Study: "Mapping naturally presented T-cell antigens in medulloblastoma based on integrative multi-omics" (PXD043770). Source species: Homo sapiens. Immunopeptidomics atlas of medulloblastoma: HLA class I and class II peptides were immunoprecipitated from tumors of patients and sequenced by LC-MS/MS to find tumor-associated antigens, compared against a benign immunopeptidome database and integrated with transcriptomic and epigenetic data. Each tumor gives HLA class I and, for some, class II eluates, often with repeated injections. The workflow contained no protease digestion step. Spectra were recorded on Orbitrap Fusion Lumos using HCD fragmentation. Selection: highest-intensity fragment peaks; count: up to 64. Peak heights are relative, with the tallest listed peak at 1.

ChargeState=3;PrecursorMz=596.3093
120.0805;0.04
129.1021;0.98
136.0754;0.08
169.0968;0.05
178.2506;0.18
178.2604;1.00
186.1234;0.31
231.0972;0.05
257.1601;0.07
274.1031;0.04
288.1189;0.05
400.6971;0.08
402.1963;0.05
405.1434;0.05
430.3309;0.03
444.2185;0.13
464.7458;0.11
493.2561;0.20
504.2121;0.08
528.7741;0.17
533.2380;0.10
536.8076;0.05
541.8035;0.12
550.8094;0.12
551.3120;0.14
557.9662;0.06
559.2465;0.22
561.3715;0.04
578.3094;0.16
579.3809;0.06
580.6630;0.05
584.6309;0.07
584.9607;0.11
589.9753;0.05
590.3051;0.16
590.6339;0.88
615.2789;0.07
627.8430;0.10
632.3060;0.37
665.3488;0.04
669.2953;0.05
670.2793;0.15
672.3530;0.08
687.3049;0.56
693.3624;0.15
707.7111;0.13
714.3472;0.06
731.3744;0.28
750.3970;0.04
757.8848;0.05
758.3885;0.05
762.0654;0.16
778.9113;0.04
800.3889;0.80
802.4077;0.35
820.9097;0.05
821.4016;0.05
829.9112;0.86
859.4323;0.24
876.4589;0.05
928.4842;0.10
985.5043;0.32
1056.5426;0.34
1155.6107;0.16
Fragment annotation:
169.0968 → b2-17
186.1234 → b2
231.0972 → y2
257.1601 → internal AGK
274.1031 → internal GSE
288.1189 → y3
400.6971 → y7(2+)
402.1963 → b4
405.1434 → internal GSEM
444.2185 → y4
464.7458 → y8(2+)
493.2561 → y9(2+)
528.7741 → y10(2+)
533.2380 → b5
541.8035 → b11-18(2+)
550.8094 → b11(2+)
551.3120 → b11(2+) M+1
559.2465 → y5
578.3094 → y11(2+)
590.3051 → parent-18(3+)
590.6339 → parent-17(3+)
615.2789 → b6-17
627.8430 → y12(2+)
632.3060 → b6
669.2953 → y6-18
670.2793 → y6-17
672.3530 → b13(2+)
687.3049 → y6
693.3624 → y13(2+)
714.3472 → b7-17
731.3744 → b7
750.3970 → b14(2+)
757.8848 → y14(2+)
758.3885 → y14(2+) M+1
778.9113 → b15(2+)
800.3889 → y7
802.4077 → b8
820.9097 → y16-18(2+)
821.4016 → y16-17(2+)
829.9112 → y16(2+)
859.4323 → b9
928.4842 → y8
985.5043 → y9
1056.5426 → y10
1155.6107 → y11
Candidate sequences: {"KGSEMVVAGKLQDRGPD": "near certain, 99%"}
Modified residues: none; Molecular formula: C74H127N23O26S; Calculated monoisotopic mass: 1785.9043 Da; Precursor mass error: +1.0 ppm; Cleavages seen: 15 of 16; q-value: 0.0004; Organism: Homo sapiens; Order not fixed by the main ion series: P16-D17